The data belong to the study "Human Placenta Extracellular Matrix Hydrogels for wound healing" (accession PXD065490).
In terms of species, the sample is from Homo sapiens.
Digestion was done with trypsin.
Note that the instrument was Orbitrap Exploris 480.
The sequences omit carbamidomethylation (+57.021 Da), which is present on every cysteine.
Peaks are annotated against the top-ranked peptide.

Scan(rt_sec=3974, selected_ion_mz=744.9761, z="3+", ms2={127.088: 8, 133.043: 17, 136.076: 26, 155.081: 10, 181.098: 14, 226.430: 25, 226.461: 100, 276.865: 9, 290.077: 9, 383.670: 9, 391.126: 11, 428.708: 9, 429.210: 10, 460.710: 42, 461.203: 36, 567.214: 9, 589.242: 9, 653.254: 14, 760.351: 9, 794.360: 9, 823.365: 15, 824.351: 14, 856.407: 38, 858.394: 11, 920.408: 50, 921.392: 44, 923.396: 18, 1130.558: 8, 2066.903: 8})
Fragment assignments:
920.408: y8
460.710: y8^2
136.076: Imm-Y
923.396: b7
133.043: Imm-C(cam)
823.365: y7
653.254: y5
567.214: b4
794.360: b6
428.708: y8-CH4SO^2
383.670: y6^2
Possible peptides:
1. YCKDINECETPGICM[Oxidation]NGR (fairly high, 90%)
Formula: C88H141N27O33S4
Calculated monoisotopic mass: 2231.9068 Da
Precursor error: -0.1 ppm
Cleavages seen: 7 of 17
From protein: Fibrillin-1 (FBN1, P35555)
Position in protein: 610-627
Protein's organism: Homo sapiens
Order not fixed by the main ion series: Y1-D4, I5-N6, C8-T10, C14-R18